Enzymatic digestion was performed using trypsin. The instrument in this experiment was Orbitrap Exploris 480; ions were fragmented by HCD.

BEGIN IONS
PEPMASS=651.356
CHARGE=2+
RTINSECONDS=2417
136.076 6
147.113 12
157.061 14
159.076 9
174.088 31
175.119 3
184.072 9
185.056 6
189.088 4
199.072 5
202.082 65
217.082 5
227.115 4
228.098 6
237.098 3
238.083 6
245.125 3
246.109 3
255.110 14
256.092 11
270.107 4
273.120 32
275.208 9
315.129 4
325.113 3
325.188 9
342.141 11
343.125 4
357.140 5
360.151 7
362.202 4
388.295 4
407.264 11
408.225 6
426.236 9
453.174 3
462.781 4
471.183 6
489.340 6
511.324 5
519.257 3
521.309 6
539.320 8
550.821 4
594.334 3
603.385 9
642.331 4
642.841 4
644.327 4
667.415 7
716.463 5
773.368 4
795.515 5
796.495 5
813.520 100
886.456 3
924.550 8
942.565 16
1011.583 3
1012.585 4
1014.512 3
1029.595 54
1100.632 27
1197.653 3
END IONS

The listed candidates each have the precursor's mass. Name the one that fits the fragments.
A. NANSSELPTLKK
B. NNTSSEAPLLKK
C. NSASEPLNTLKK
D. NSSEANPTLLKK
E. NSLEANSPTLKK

Choose C, NSASEPLNTLKK.

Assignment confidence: 99%
Peak annotations: y_7 813.520 | b_2 202.082 | y_9 1029.595 | b_3 273.120 | a_2 174.088 | y_10 1100.632 | y_8 942.565 | b_3-18 255.110 | y_1 147.113 | b_4-18 342.141 | y_7^2+ 407.264 | b_3-17 256.092 | b_2-18 184.072 | y_5 603.385 | PLN internal 325.188 | y_2 275.208 | PLNT internal 426.236 | SA internal 159.076 | y_8-18 924.550 | PLNTL internal 539.320 | b_4 360.151 | PLNTLK internal 667.415 | y_4 489.340 | SAS-18 internal 228.098 | b_2-17 185.056 | b_5-18 471.183 | y_7-17 796.495 | y_6 716.463 | SE-18 internal 199.072 | SE internal 217.082 | y_7-18 795.515 | y_8-18^2+ 462.781 | b_4-17 343.125 | y_10^2+ 550.821 | y_3 388.295 | SE-28 internal 189.088 | y_9-18 13C 1012.585 | precursor-17^2+ 642.841 | y_11^2+ 594.334 | SAS internal 246.109 | a_3 245.125 | y_9-18 1011.583